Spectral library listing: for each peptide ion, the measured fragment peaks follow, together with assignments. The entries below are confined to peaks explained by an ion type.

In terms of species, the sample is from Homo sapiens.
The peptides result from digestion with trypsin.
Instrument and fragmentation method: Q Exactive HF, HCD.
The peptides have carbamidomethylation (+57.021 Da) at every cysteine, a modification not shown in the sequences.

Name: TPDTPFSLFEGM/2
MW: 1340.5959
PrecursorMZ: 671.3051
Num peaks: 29
102.055 16 imm E
104.053 25 imm M
120.081 100 imm F
150.058 95 y1
189.069 6 y2-H2O
201.123 5 internal SL
207.080 57 y2
213.087 7 internal PD
217.133 8 internal PF-CO
233.165 5 internal LF-CO
235.107 5 internal FS
245.129 8 internal PF
249.123 18 internal FE-CO
261.160 5 internal LF
277.118 27 internal FE
296.125 8 b3-H2O
314.134 21 b3
314.151 7 internal PFS-H2O
318.112 10 y3-H2O
332.160 12 internal PFS
334.140 6 internal FEG
397.170 6 b4-H2O
415.180 12 b4
445.244 6 internal PFSL
558.257 6 internal PDTPF
728.326 13 b7-H2O
746.337 6 b7
841.410 12 b8-H2O
859.421 8 b8
Conf.: 0.99

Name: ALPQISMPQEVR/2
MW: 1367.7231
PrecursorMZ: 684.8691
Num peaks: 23
101.071 2 imm Q
104.053 2 imm M
157.134 13 a2
175.119 9 y1
185.128 3 b2
198.124 16 internal PQ-CO
226.119 100 internal PQ
274.187 13 y2
339.203 20 internal LPQ
355.161 3 internal PQE
410.240 3 b4
426.234 6 internal PQIS
535.276 7 y9-H2O^2+
584.295 7 y10-NH3^2+
592.809 12 y10^2+
611.316 3 y5-NH3
628.342 43 y5
759.383 14 y6
846.414 64 y7
959.498 56 y8
1070.531 5 y9-NH3
1087.555 10 y9
1184.609 10 y10
Conf.: 0.99